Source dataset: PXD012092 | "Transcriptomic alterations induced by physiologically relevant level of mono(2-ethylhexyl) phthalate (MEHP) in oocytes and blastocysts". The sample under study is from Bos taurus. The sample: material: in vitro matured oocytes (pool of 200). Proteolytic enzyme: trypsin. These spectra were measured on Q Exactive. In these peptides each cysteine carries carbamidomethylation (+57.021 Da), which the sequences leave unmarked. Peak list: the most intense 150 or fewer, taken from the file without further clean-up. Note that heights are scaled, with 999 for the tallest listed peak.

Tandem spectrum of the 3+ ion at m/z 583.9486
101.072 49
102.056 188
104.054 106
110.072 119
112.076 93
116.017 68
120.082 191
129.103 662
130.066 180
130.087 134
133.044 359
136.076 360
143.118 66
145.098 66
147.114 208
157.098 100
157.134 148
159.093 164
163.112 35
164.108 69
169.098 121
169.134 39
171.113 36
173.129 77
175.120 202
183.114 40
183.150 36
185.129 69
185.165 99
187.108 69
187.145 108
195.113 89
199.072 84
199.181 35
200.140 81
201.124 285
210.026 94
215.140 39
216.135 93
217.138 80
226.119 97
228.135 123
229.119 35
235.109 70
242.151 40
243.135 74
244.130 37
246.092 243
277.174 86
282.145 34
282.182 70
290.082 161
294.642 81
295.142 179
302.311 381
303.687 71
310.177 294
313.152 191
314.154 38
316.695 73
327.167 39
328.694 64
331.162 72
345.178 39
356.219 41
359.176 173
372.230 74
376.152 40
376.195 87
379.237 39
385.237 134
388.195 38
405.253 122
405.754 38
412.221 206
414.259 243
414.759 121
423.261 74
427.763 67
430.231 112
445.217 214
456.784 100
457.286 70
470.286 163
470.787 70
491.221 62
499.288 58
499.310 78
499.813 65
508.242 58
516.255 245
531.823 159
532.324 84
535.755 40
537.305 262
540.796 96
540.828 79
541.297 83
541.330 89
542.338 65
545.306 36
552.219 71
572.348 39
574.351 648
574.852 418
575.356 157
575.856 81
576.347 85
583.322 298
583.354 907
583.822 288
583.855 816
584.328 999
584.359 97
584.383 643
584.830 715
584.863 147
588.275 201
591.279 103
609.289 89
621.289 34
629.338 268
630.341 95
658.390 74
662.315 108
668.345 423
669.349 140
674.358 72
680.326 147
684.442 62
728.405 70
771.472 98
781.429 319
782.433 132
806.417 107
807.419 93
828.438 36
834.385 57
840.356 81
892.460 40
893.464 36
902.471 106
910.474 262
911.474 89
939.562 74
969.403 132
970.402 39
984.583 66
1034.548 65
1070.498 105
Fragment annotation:
mz,ion
102.056,imm. E
104.054,imm. M
129.103,y1-H2O
130.087,y1-NH3
133.044,imm. C(cam)
136.076,imm. Y
147.114,y1
216.135,b2
310.177,y2
327.167,b3-H2O
345.178,b3
359.176,int(LMN)
405.253,y3-H2O
423.261,y3
508.242,b4
535.755,y8²⁺
537.305,y4
591.279,b5-H2O
609.289,b5
662.315,b6-H2O
668.345,y5
669.349,y5 M+1
680.326,b6
781.429,y6
782.433,y6 M+1
840.356,b7
892.460,y7-H2O
893.464,y7-H2O M+1
910.474,y7
911.474,y7 M+1
969.403,b8
970.402,b8 M+1
1070.498,y8
Proposed sequence: SKEYTACELMNIYK, probability 0.99
PTMs: only the fixed ones
Elemental formula: C76H120N18O25S2
Theoretical neutral mass: 1748.8113 Da
Bonds covered: 12 of 13
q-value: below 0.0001
From protein: Phenylalanine--tRNA ligase beta subunit (FARSB, A0AAA9SPL5)
Observed mass: 1748.824 Da